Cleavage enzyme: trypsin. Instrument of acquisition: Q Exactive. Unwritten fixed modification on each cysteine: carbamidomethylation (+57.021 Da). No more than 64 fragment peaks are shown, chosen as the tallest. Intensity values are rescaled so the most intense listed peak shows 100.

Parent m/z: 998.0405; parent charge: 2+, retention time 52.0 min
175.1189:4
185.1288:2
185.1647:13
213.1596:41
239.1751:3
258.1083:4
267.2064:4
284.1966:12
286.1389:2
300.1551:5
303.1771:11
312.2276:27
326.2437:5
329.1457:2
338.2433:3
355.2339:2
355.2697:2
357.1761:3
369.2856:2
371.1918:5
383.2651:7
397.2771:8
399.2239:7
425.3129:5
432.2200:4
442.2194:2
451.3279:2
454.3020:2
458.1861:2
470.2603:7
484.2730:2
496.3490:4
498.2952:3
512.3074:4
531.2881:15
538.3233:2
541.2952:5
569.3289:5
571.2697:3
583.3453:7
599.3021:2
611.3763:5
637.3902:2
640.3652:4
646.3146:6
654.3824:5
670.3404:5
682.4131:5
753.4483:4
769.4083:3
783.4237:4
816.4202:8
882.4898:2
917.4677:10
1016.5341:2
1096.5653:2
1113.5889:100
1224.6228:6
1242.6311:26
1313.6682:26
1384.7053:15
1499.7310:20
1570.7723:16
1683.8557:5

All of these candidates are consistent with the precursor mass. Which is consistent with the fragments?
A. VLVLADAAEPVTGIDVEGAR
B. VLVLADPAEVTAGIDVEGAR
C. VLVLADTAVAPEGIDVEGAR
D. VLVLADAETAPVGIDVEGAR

A, peptide VLVLADAAEPVTGIDVEGAR. Matching b and y ions: 23 for A, 15 for B, 15 for C and 17 for D.

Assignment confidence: near certain
Ions assigned:
y1+ 175.1189
int(LA) 185.1288
a2+ 185.1647
b2+ 213.1596
int(ADA) 258.1083
int(VLA) 284.1966
int(GID) 286.1389
int(LAD) 300.1551
y3+ 303.1771
b3+ 312.2276
int(LVL) 326.2437
int(ADAA) 329.1457
int(VEGA) 357.1761
int(LADA) 371.1918
int(VLAD) 399.2239
b4+ 425.3129
y4+ 432.2200
b5+ 496.3490
y5+ 531.2881
b6+ 611.3763
y6+ 646.3146
b7+ 682.4131
b8+ 753.4483
y8+ 816.4202
b9+ 882.4898
y9+ 917.4677
y10+ 1016.5341
y11-NH3+ 1096.5653
y11+ 1113.5889
y12-H2O+ 1224.6228
y12+ 1242.6311
y13+ 1313.6682
y14+ 1384.7053
y15+ 1499.7310
y16+ 1570.7723
y17+ 1683.8557